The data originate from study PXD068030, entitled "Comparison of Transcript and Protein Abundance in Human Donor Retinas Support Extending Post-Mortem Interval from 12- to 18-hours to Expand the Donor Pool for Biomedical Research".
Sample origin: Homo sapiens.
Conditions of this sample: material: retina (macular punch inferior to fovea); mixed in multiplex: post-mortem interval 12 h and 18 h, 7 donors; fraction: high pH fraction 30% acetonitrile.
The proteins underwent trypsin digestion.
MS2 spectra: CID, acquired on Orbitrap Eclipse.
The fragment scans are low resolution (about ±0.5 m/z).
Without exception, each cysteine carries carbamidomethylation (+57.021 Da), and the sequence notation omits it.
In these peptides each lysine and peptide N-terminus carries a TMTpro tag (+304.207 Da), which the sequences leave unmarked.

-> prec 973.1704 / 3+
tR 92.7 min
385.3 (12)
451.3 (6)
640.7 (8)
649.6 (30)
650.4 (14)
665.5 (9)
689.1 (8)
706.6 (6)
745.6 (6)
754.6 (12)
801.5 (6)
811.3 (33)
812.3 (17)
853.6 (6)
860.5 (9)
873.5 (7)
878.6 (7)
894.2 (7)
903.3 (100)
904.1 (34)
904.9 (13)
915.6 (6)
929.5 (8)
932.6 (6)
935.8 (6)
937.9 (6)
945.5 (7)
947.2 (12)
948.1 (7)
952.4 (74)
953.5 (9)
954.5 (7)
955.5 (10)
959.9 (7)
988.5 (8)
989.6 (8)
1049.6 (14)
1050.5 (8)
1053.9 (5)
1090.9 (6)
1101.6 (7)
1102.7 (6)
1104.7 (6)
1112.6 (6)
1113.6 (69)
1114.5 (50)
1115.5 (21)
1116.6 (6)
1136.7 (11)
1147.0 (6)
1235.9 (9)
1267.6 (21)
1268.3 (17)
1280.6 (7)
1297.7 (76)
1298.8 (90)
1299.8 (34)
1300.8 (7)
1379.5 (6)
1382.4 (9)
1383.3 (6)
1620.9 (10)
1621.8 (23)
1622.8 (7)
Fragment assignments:
y16++: 903.3
y11: 1297.7
b7: 1113.6
b7 13C: 1114.5
y14++ or b12++: 811.3
y11++: 649.6
b20++: 1267.6
y3: 385.3
b11++: 754.6
y14 or b12: 1620.9
b3: 665.5
y8: 988.5
y9: 1101.6
Proposed peptide: VNFM[Oxidation]EGDPSPLLPVLGMYHDPLR
Confidence in the match: highly likely, 90%
Modified residues: oxidation on M4 | Chemical formula: C126[13C]7H206N30[15N]2O37S2 | Calculated mass: 2916.4839 Da | Precursor error: +1.9 ppm | Explained intensity: 41% | Bond coverage: 7 of 22 | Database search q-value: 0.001 | Protein match: Potassium voltage-gated channel subfamily B member 1 (KCNB1, Q14721) | Position in protein: 674-696 | Taxon: Homo sapiens | Measured neutral mass: 2916.489 Da